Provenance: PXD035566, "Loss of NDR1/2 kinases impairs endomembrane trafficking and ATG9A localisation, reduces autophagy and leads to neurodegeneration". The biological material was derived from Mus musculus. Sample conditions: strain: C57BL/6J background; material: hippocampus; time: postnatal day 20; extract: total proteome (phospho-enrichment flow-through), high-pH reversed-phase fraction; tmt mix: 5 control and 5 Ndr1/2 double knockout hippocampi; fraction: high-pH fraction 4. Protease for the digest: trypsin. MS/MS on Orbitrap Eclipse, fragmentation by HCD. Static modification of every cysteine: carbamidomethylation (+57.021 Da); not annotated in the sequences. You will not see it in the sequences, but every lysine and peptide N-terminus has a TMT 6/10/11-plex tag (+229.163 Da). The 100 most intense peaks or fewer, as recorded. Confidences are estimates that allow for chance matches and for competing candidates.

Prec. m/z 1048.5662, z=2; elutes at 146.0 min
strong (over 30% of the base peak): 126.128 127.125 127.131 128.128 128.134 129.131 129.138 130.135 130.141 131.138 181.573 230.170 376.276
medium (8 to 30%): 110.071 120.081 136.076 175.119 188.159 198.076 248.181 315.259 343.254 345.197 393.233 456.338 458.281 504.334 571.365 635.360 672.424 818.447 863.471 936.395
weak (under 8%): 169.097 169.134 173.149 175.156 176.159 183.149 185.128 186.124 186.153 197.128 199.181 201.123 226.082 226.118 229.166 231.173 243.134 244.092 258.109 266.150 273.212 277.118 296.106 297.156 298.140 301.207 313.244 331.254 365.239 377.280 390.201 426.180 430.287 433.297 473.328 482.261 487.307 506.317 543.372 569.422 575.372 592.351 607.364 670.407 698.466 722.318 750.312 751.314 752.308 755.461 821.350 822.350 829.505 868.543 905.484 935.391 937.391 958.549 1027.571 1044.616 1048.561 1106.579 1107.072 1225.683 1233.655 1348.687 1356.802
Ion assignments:
y1: 175.119
y8: 905.484
y11: 1233.655
y12: 1348.687
b1: 393.233
b2: 506.317
b3: 635.360
b5: 863.471
b6-H2O: 958.549
a1: 365.239
a3: 607.364
precursor 2+: 1048.561
imm F: 120.081
imm Y: 136.076
cleaved tag: 230.170
reporter: 126.128
reporter: 127.125
reporter: 127.131
reporter: 128.128
reporter: 128.134
reporter: 129.131
reporter: 129.138
reporter: 130.135
reporter: 130.141
reporter: 131.138
cleaved tag isotope: 231.173
Putative IDs:
1. YLELDLTNGALFVNER | 90%
Modified residues: only the fixed ones
Calculated mass: 2095.1153 Da
Precursor mass error: +1.2 ppm
Cleavages seen: 7 of 15
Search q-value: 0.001
Taxon: Mus musculus
Order not shown by the fragments: L6-N8, G9-E15
Another precursor seems to contribute: LLIEMEQRLEQGQAIDDLM(+15.99)PAQK (3+, m/z 1048.56): y1 376.276, b2 456.338, y2 504.334, b3 569.422, y3 575.372, y4 672.424, b4 698.466, b5 829.505